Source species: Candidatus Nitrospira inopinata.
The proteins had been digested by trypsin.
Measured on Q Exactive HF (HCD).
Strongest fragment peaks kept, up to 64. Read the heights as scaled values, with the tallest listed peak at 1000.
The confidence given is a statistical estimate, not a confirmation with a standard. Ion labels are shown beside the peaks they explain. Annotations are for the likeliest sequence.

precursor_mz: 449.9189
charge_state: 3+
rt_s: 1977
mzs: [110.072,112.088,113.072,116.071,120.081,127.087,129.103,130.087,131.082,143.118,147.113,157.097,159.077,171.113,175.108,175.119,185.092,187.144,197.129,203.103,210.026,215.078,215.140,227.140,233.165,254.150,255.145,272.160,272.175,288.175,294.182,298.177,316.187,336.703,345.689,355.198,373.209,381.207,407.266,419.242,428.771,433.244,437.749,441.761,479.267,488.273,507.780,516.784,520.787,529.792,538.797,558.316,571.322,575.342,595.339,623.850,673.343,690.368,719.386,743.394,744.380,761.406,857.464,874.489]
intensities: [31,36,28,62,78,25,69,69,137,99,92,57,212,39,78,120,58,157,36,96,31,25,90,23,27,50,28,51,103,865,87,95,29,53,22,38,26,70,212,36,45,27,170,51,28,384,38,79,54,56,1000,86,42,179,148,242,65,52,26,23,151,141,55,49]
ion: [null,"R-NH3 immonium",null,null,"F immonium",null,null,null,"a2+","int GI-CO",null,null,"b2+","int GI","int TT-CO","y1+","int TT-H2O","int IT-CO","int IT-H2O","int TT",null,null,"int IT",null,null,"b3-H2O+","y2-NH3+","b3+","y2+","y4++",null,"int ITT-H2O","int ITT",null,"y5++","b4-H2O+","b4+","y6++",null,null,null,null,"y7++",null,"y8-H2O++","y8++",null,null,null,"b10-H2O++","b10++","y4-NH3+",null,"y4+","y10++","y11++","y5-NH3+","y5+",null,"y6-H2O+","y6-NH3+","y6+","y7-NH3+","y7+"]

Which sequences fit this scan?
1) TGITTIADFRPR [0.99]